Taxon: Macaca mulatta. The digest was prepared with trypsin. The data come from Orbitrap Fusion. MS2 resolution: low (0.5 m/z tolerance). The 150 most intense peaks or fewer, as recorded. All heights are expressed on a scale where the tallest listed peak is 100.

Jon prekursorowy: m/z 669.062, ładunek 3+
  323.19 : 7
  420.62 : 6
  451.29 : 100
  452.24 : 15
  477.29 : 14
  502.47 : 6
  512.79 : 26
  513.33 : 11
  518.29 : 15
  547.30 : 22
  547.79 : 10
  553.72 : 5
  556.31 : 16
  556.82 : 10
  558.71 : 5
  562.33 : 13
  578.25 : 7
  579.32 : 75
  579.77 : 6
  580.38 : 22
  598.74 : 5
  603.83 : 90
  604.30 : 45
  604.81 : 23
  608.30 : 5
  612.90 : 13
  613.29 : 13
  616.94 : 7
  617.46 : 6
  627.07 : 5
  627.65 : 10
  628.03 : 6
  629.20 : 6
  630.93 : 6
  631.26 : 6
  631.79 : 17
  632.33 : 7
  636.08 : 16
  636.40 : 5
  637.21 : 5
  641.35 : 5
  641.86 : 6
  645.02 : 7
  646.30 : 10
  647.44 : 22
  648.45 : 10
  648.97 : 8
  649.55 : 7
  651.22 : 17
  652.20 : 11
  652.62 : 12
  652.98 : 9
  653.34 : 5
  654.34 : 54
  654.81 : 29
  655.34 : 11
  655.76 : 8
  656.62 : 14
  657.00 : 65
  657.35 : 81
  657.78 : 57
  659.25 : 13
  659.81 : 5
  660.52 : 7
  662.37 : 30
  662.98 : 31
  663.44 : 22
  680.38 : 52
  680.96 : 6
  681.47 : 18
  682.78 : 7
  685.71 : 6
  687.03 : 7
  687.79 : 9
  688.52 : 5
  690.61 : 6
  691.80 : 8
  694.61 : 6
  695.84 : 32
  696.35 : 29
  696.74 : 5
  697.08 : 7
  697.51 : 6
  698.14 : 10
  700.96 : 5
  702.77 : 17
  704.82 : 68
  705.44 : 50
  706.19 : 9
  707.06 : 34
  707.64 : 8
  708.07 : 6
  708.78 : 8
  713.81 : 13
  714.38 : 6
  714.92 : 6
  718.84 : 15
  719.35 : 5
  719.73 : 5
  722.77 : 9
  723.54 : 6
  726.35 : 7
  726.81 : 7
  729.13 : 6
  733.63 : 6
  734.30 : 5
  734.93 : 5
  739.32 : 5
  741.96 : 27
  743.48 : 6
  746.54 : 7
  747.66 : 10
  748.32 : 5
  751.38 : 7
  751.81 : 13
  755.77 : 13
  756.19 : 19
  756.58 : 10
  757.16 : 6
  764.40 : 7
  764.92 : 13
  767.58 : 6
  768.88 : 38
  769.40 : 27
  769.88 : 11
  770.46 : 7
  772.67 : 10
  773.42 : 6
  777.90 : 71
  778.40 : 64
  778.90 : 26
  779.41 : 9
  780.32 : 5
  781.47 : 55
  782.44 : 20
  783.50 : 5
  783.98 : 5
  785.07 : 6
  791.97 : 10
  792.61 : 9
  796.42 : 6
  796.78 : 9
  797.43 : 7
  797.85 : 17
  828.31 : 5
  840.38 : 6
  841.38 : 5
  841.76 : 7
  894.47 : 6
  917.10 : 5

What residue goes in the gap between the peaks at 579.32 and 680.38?
The peaks are 101.06 apart, matching threonine (T) with residue mass 101.05.

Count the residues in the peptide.
13 amino acid residues.

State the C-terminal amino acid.
The residue is lysine (K).

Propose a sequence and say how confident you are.
[+304.2071]-NHNAVLASLTTQK[+304.2071]
Estimated probability: 99%

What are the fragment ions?
451.29	y1
452.24	y1 13C
477.29	b6^2
512.79	b7^2
556.31	b2 or b8^2
579.32	y2
612.90	b9^2
680.38	y3
777.90	b12^2
781.47	y4
782.44	y4 13C
840.38	b5
894.47	y5

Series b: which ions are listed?
b5, b6, b7, b9 and b12.

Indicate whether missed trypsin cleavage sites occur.
Count: 0.

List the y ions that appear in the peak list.
y1, y2, y3, y4 and y5.

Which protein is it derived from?
Attractin (ATRN, F6X837), residues 819 to 831; number of other genes with the same peptide: 1.